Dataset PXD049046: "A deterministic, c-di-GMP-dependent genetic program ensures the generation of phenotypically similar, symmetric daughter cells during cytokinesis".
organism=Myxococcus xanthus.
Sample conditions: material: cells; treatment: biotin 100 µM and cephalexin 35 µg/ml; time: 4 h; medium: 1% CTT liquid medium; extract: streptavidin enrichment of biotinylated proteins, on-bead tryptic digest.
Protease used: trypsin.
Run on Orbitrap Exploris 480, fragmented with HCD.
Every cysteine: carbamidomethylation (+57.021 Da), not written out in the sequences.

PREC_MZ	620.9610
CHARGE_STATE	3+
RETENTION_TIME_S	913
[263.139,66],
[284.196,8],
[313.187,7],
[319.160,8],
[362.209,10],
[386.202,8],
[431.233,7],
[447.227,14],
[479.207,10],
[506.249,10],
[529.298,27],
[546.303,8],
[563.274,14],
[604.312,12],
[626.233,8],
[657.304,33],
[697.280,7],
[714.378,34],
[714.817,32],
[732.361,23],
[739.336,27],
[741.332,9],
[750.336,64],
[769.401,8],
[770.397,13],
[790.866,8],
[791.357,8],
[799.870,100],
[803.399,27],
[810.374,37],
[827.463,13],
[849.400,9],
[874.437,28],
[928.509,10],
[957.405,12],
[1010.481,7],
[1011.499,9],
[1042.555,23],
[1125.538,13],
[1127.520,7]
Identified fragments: y4+ (447.23), y5+ (546.30), y7+ (732.36), y8+ (803.40), y9+ (874.44), y10+ (1011.50), y10++ (506.25), y12+ (1125.54), y12++ (563.27), y14++ (657.30), y15++ (714.82), y16++ (750.34), y17++ (799.87), y18++ (849.40), b2+ (263.14), b3+ (362.21), y16-H2O++ (741.33), y17-H2O++ (790.87), y17-NH3++ (791.36)
Best candidate: YVVADGMGGHAAGEVASNR
Certainty: 99%
Competing matches: none
Bonds covered: 12 of 18 | Specificity: one end was not made by the enzyme